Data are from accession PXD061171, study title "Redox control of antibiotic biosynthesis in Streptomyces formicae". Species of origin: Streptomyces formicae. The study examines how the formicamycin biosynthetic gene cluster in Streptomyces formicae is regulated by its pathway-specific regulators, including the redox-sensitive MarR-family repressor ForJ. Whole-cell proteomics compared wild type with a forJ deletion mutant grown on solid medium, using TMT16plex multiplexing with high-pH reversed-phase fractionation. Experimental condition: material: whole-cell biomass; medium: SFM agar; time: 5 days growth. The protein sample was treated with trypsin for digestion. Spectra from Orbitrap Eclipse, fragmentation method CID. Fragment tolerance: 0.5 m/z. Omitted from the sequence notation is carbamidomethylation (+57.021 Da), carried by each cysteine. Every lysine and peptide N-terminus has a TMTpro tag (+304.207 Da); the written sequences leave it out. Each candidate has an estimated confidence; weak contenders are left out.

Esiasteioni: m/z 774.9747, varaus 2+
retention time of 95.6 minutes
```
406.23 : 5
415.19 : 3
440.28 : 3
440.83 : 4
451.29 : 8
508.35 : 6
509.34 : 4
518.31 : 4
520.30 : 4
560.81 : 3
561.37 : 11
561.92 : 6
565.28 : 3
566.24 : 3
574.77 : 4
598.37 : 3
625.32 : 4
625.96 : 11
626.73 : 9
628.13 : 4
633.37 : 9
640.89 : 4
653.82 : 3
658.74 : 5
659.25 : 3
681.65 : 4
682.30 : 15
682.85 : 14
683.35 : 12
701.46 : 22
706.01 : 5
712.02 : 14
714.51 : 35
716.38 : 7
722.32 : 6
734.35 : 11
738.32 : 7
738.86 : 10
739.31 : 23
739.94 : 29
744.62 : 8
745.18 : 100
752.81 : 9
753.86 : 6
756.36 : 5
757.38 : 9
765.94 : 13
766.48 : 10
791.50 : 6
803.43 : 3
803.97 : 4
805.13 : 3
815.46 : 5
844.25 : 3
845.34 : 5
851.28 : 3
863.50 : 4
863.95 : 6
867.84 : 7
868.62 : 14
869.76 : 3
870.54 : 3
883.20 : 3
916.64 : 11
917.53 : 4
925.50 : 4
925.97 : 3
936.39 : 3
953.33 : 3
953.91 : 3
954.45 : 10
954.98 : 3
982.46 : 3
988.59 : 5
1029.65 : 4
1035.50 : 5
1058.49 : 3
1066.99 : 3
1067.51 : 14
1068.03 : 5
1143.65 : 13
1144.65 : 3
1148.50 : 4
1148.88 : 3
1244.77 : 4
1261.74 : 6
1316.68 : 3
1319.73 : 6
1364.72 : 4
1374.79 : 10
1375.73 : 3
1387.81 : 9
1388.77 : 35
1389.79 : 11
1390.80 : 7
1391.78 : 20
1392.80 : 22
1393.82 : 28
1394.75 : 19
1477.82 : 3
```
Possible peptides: {"TNLTGPFLLLR": 0.90}
Modified residues: only the fixed ones | Formula: C66[13C]7H122N16[15N]2O18 | Theoretical neutral mass: 1547.9360 Da | Mass error: -0.7 ppm | Intensity explained: 15% | Bond coverage: 9 of 10 | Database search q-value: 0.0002 | Protein: 3-oxoacyl-[acyl-carrier protein] reductase (KY5_0757c, A0A291Q2R5) | Residues: 106-116 | Taxon: Streptomyces formicae | Order not shown by the fragments: P6-F7
Marked peaks:
b1: 406.23
b2: 520.30
b3: 633.37
b4-H2O: 716.38
b4: 734.35
precursor-H2O 2+: 765.94
b5: 791.50
y7: 815.46
y8: 916.64
y8 iso1: 917.53
y9: 1029.65
b7: 1035.50
y10: 1143.65
y10 iso1: 1144.65
b8: 1148.50
b9-NH3: 1244.77
b9: 1261.74
b10: 1374.79
b10 iso1: 1375.73